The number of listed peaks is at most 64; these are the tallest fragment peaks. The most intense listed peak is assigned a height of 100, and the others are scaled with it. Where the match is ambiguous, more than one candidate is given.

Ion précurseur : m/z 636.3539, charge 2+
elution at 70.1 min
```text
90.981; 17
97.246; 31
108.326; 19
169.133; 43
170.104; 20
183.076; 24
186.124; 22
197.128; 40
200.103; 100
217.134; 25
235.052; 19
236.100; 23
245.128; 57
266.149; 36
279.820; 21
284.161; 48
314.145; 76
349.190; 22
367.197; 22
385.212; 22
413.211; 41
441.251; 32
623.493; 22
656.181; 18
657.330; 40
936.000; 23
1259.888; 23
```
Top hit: AQNVPFPVSTLV
How sure: 70%
Alternative assignments: something unlisted [30%]
Observed mass: 1270.693 Da
Assignments:
```text
90.981; 17 "?"
97.246; 31 "?"
108.326; 19 "?"
169.133; 43 "?"
170.104; 20 "?"
183.076; 24 "b2-NH3"
186.124; 22 "?"
197.128; 40 "?"
200.103; 100 "b2"
217.134; 25 "?"
235.052; 19 "?"
236.100; 23 "?"
245.128; 57 "?"
266.149; 36 "int PVS-H2O"
279.820; 21 "?"
284.161; 48 "int PVS"
314.145; 76 "b3"
349.190; 22 "?"
367.197; 22 "?"
385.212; 22 "?"
413.211; 41 "b4"
441.251; 32 "int VPFP"
623.493; 22 "?"
656.181; 18 "?"
657.330; 40 "b6"
936.000; 23 "?"
1259.888; 23 "?"
```

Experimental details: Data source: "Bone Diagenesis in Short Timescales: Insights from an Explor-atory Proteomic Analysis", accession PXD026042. Species of origin: Rattus rattus. Sample details: material: limb bone; extract: acid-insoluble guanidine hydrochloride extract. Proteolysis: trypsin. Analysis was carried out on Q Exactive HF.